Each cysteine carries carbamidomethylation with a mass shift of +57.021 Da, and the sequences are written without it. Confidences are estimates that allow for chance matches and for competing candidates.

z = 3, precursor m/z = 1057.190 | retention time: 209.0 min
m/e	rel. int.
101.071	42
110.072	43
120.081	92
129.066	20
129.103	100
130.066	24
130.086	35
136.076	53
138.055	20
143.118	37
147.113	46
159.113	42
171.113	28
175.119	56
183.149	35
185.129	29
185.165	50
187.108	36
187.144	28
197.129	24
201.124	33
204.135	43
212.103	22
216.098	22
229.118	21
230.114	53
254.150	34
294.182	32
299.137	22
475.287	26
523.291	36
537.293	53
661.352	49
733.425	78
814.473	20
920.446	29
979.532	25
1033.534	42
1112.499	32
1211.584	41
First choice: SLPDQLVNKSTSQGFCFNILCVGETGIGK
ID confidence: highly likely
Molecular formula: C137H221N37O45S2; Calculated monoisotopic mass: 3168.5584 Da; Bonds covered: 8 of 28; Protein match: Septin-11 (SEPTIN11, Q9NVA2); Residues: 26-54; Observed mass: 3168.548 Da; Stretches of unproven order: S1-L2, P3-I19, C21-V22, G23-E24, T25-G26
Fragment ions: 147.113 y1, 204.135 y2, 159.113 y3++, 475.287 y5, 661.352 y7, 920.446 y9, 1033.534 y10, 201.124 b2, 129.103 y1-H2O, 130.086 y1-NH3, 187.108 y2-NH3, 101.071 imm. Q, 120.081 imm. F

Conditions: The sample was sourced from Homo sapiens. Conditions of this sample: material: peripheral blood mononuclear cells; treatment: untreated control; extract: cytoplasmic proteins; method: LC-MS/MS, Q Exactive. The technique used to fragment the peptides was HCD.